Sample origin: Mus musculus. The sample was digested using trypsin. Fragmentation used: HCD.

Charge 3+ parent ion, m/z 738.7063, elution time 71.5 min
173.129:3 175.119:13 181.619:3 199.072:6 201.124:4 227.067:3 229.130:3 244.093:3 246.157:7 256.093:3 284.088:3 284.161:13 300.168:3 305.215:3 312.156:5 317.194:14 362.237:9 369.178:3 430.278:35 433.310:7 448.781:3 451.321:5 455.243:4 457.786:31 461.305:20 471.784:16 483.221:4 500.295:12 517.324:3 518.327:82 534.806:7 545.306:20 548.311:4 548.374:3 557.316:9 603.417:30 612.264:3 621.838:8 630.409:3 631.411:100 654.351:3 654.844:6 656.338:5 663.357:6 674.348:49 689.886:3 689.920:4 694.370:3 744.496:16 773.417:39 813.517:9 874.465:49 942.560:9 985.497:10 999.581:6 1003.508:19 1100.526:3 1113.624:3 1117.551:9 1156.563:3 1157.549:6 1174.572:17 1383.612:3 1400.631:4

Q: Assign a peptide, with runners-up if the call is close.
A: [TMTpro]-GVGIIS[Phospho]EGNETVEDIAAR, probability 99%

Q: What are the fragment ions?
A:
175.119 y(1)
246.157 y(2)
317.194 y(3)
430.278 y(4)
545.306 y(5)
674.348 y(6)
773.417 y(7)
874.465 y(8)
1003.508 y(9)
1117.551 y(10)
1174.572 y(11)
362.237 b(1)
461.305 b(2)
518.327 b(3)
631.411 b(4)
744.496 b(5)
229.130 y(2)-NH3
300.168 y(3)-NH3
656.338 y(6)-H2O
985.497 y(9)-H2O
1100.526 y(10)-NH3
1156.563 y(11)-H2O
1157.549 y(11)-NH3
813.517 b(6)-H3PO4
942.560 b(7)-H3PO4
999.581 b(8)-H3PO4
1113.624 b(9)-H3PO4
433.310 a(2)
603.417 a(4)
173.129 int TV-CO
201.124 int TV
244.093 int NE
305.215 tag ion

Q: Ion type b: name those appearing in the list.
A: b1, b2, b3, b4 and b5.